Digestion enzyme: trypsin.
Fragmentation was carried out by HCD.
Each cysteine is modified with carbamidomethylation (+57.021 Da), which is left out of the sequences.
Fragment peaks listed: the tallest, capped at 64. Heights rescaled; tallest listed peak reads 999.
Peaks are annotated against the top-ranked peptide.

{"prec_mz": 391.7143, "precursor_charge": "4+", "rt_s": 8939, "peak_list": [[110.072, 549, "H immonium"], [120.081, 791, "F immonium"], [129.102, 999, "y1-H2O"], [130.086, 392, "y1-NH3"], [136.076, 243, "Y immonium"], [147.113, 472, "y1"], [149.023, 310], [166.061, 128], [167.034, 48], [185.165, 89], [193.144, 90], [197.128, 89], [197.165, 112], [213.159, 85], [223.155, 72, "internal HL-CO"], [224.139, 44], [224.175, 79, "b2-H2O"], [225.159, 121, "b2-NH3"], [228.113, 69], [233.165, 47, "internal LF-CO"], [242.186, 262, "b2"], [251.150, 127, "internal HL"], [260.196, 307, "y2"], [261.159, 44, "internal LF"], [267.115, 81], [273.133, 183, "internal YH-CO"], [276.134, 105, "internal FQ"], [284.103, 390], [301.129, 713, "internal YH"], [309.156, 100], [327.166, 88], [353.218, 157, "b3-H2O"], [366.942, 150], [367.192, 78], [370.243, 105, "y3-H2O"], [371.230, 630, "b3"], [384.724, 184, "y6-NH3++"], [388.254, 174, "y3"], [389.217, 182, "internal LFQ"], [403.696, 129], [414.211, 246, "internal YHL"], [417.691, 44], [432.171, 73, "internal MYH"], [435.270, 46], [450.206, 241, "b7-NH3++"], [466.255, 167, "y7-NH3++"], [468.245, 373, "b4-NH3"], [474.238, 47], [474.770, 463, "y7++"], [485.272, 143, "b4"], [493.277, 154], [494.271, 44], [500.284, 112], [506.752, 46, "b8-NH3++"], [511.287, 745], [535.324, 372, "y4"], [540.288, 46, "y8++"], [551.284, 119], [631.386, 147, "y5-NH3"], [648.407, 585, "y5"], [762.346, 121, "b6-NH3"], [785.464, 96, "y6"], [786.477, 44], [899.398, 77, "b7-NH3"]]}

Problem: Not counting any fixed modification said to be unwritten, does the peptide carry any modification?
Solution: Nope.

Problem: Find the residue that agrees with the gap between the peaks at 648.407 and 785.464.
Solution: Gap of 137.057 observed, consistent with residue mass 137.059 for histidine (H).

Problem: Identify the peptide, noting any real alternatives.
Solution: KLENMYHLFQLK (confidence 99%)

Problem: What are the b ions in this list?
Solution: b2, b3 and b4.

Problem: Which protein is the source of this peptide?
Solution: Spectrin beta chain, erythrocytic (SPTB, P11277), residues 1685 to 1696.

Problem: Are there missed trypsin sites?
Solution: 1, after K1.

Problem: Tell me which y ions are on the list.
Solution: y1, y2, y3, y4, y5, y6, y7 and y8.